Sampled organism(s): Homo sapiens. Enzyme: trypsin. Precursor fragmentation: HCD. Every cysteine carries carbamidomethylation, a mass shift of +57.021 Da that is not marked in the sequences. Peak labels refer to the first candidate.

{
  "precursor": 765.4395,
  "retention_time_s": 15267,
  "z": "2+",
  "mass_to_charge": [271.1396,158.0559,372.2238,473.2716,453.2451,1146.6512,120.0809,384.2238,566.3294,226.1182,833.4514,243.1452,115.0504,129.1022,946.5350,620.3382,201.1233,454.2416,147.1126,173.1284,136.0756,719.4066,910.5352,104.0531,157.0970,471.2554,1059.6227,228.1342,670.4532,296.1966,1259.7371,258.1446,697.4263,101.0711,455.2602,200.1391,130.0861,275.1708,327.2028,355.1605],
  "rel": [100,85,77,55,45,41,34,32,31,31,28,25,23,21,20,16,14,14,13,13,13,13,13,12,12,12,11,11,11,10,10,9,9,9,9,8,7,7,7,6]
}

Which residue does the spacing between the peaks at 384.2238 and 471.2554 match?
For a gap of 87.0316, the match is serine (S), with residue mass 87.0320.

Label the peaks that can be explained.
mz,ion
271.1396,b2
158.0559,b1
372.2238,y3
473.2716,y4
453.2451,b4-H2O
1146.6512,y10
120.0809,immonium F
384.2238,b3
566.3294,b5-H2O
226.1182,int PQ
833.4514,y7
243.1452,a2
129.1022,y1-H2O
946.5350,y8
620.3382,y5
201.1233,int IS
147.1126,y1
173.1284,int IS-CO
719.4066,y6
910.5352,b8
471.2554,b4
1059.6227,y9
228.1342,int LN
1259.7371,y11
258.1446,y2-NH3
697.4263,b6
101.0711,immonium Q
455.2602,y4-H2O
200.1391,int LN-CO
130.0861,y1-NH3
275.1708,y2
327.2028,int LNV

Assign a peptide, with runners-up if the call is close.
(+43.01)-NIISLLNVFTPQK
Estimated confidence: firm, 99%

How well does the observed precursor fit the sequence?
m/z (calc) = 765.4379; error = +2.0 ppm.

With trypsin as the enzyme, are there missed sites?
Count: 0.

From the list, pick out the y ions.
y1, y2, y3, y4, y5, y6, y7, y8, y9, y10 and y11.